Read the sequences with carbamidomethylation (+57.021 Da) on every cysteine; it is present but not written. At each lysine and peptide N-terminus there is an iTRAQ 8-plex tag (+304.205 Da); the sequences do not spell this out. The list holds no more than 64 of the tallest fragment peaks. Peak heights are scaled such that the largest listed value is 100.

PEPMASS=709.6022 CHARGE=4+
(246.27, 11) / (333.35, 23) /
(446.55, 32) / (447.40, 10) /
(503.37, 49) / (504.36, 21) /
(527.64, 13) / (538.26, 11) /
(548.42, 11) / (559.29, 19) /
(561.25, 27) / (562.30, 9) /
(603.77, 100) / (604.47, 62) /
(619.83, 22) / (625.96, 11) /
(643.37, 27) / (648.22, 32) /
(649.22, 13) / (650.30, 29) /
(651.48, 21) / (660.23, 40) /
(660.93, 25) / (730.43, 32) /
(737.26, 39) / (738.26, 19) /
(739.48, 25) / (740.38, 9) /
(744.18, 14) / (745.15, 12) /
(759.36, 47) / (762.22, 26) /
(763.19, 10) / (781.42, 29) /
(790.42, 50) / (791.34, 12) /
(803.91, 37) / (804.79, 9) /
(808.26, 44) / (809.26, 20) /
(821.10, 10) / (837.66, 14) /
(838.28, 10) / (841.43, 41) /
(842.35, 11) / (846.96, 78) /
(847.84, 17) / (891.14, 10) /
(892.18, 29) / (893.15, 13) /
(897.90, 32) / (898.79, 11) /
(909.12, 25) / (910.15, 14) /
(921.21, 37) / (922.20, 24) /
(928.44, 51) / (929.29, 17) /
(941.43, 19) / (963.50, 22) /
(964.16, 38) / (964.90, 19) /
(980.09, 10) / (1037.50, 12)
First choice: NTDRQW(+31.99)LIDTLYAFNSGDVDR, 0.70
Measured neutral mass: 2834.380 Da
Annotated peaks: {"y5+": 561.25, "y5+ isotope": 562.30, "b7++": 625.96, "y6+": 648.22, "y6+ isotope": 649.22, "y13++": 737.26, "y7-H2O+": 744.18, "y7+": 762.22, "y7+ isotope": 763.19, "b10++": 790.42, "b11++": 846.96, "b12++": 928.44, "b13++": 964.16, "b14++": 1037.50}

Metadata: The sample comes from Rattus rattus. Experimental condition: material: INS-1E insulinoma cells; strain: INS-1E. Proteins were subjected to digestion with trypsin. MS instrument: LTQ Orbitrap Velos | fragmentation: CID. Fragment tolerance: 0.5 m/z.